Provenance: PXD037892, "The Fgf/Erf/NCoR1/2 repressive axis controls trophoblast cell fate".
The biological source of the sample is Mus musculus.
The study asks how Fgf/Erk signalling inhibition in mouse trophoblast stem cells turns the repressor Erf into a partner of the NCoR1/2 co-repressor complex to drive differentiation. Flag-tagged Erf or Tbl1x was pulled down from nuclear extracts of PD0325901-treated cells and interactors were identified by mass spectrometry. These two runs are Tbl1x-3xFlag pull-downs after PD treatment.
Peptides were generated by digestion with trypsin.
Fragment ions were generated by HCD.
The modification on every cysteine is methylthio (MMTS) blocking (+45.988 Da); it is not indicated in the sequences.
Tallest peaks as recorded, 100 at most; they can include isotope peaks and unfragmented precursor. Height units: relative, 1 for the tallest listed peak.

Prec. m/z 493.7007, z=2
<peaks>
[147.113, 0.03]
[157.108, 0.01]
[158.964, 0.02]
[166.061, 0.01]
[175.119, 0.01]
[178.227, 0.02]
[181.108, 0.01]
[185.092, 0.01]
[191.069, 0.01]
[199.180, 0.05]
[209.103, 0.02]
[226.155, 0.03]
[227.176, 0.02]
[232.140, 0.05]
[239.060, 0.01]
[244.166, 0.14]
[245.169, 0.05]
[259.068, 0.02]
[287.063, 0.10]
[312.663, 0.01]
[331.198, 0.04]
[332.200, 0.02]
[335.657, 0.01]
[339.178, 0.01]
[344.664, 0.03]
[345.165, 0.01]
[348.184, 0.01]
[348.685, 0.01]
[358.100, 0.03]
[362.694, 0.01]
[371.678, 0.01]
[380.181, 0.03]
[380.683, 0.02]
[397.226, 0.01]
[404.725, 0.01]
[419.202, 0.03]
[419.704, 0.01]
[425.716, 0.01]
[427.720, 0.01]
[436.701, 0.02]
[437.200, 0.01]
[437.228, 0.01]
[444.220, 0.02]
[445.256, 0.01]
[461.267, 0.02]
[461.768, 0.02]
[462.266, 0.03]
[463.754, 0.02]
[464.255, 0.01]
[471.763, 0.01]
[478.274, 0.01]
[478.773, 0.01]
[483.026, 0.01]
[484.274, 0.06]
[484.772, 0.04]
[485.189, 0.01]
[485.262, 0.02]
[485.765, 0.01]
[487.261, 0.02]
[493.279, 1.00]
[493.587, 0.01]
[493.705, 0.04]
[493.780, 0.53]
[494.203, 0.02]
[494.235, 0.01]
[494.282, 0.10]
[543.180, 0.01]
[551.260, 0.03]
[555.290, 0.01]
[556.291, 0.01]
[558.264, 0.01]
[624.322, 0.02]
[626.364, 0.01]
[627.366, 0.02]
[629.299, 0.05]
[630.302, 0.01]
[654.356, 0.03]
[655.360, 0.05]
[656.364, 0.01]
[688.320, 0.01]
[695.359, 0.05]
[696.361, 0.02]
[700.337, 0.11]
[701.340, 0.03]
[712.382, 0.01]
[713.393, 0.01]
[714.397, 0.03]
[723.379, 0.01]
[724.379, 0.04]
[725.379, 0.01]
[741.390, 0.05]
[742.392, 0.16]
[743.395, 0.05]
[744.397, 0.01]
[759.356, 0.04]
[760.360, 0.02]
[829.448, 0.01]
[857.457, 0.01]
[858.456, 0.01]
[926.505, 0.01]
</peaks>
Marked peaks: 175.12 = y1, 232.14 = y2, 444.22 = y4, 558.26 = y5, 629.30 = y6, 700.34 = y7, 419.20 = y8 2+, 287.06 = b2, 358.10 = b3, 543.18 = b5, 157.11 = y1-H2O, 259.07 = a2, 485.19 = parent-NH3 2+, 419.70 = y8 2+ 13C, 630.30 = y6 13C, 701.34 = y7 13C
ID: CHAANPN[Deamidated]GR
Confidence: 98%
Other contenders: none found
Elemental formula: C37H59N15O13S2 | Theoretical neutral mass: 985.3858 Da | Mass error: +1.0 ppm | Explained intensity: 13% | Observed mass: 985.387 Da